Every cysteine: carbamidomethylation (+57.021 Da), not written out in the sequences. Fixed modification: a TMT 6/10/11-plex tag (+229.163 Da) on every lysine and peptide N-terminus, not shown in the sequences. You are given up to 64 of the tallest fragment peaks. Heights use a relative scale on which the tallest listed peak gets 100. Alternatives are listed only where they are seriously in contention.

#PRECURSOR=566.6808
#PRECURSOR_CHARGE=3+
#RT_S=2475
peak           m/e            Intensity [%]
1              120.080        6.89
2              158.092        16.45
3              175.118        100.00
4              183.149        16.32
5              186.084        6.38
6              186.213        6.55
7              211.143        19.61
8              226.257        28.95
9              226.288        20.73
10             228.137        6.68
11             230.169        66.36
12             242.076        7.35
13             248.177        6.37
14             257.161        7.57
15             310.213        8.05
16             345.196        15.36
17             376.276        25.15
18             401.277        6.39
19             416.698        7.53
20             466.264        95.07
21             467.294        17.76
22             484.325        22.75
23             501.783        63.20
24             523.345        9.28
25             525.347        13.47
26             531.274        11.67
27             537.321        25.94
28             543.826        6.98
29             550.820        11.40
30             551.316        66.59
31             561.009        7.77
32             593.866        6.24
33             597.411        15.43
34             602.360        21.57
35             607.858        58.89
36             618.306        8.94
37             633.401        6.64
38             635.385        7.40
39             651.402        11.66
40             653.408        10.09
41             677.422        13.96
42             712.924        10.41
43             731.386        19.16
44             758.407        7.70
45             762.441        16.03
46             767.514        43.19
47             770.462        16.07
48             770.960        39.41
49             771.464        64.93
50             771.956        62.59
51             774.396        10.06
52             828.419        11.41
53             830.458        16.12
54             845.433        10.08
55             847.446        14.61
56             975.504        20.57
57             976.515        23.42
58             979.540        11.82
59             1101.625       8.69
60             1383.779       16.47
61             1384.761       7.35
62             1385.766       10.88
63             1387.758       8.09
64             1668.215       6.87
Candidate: DKNDAVLPLVR
Reliability: 99%
Elemental formula: C70[13C]8H134N18[15N]2O21
Monoisotopic mass: 1697.0241 Da
Precursor mass error: -2.1 ppm
Bonds covered: 7 of 10
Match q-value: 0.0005
From protein: Ras GTPase-activating protein 2 (RASA2, Q15283)
Order not fixed by the main ion series: K2-D4, P8-L9
Peak assignments: y1 (175.12); y4 (484.33); y5 (597.41); y7 (767.51); y10²⁺ (677.42); b1 (345.20); b4²⁺ (466.26); b5²⁺ (501.78); b6 (1101.63); b6²⁺ (551.32); b7²⁺ (607.86); b9²⁺ (712.92); y1-NH3 (158.09); y2-NH3 (257.16); y4-NH3 (467.29); precursor-NH3³⁺ (561.01); internal LP-CO (183.15); internal LP (211.14); internal VLP (310.21); cleaved tag (230.17)

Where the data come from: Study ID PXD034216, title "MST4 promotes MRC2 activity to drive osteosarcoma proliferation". Sample organism: Homo sapiens. Sample conditions: strain: SaOS-2; material: osteosarcoma cells; tmt mix: MST4 overexpression and empty vector control, three replicates each. Digest: trypsin. How were the spectra acquired? On Orbitrap Fusion, using HCD.